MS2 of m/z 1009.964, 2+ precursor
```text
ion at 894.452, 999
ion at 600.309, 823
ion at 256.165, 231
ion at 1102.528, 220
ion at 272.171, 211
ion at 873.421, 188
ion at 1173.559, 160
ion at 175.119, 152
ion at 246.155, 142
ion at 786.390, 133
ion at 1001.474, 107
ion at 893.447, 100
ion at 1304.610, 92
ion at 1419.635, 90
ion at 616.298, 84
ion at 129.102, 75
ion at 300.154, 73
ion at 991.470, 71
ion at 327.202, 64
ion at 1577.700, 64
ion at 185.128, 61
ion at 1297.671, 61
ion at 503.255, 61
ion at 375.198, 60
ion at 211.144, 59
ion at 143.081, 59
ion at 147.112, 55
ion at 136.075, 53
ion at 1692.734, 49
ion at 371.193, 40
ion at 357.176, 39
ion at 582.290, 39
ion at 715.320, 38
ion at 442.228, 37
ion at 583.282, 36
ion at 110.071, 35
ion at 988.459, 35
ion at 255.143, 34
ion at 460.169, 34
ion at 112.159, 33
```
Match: AALADGTDMATQSWPGAEAR
Assignment confidence: 99%
Elemental formula: C84H131N25O31S
Monoisotopic mass: 2017.9164 Da
Matched intensity: 45%
Backbone bonds with an ion: 15 of 19
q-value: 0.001
Source protein: Uncharacterized protein (PCOR1329_LOCUS26911, A0ABN9S8F1)
Residues: 311-330
Stretches of unproven order: G6-D8, G16-A17
Peak assignments:
y1	175.119
y2	246.155
y3	375.198
y5	503.255
y7	786.390
y8	873.421
y9	1001.474
y10	1102.528
y11	1173.559
y12	1304.610
y15	1577.700
y16	1692.734
b2	143.081
b3	256.165
b4	327.202
b5	442.228
b8	715.320
b14	1419.635
y6-NH3	583.282
b7-H2O	582.290
internal AL	185.128
internal LAD	300.154
internal LADG	357.176
internal ALAD	371.193

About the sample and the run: The sample analysed here came from Prorocentrum donghaiense. Trypsin digestion, Strata-X C18 desalting, high-pH reversed-phase fractionation into 10 fractions, each analysed twice by nano-LC-MS/MS on a Q Exactive HF, data-dependent top-30 acquisition, label-free. Conditions of this sample: material: cells (field phytoplankton); setting: coastal sea, dinoflagellate bloom area; extract: tryptic peptides, high-pH reversed-phase fraction. Protease: trypsin. Spectra from Q Exactive HF, fragmentation method HCD.